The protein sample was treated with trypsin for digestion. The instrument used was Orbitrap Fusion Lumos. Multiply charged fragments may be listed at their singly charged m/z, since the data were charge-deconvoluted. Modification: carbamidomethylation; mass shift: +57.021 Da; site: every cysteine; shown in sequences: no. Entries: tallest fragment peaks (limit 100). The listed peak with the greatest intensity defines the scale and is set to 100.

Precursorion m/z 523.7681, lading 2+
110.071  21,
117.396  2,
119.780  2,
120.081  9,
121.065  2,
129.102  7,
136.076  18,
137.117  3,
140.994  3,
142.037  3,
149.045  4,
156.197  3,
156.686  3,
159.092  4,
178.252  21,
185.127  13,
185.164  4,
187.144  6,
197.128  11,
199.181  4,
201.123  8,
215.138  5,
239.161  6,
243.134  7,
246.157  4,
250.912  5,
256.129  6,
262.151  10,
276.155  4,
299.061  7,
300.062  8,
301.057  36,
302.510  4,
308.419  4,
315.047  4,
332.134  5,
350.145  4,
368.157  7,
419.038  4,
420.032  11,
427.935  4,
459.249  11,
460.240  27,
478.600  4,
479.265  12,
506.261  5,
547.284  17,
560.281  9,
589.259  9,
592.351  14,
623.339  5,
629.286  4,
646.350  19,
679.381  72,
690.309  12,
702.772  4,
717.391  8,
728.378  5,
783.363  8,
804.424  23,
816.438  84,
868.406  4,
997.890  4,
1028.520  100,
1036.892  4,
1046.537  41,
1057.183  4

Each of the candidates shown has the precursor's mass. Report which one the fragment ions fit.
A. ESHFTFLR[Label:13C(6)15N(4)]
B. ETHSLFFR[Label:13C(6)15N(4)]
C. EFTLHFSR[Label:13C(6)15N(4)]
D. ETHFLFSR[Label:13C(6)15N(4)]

Option B.

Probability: 99%
Annotated peaks:
110.071	imm H
120.081	imm F
185.127	y1
350.145	b3-H2O
368.157	b3
459.249	y7^2+
479.265	y3
592.351	y4
679.381	y5
816.438	y6
1046.537	prec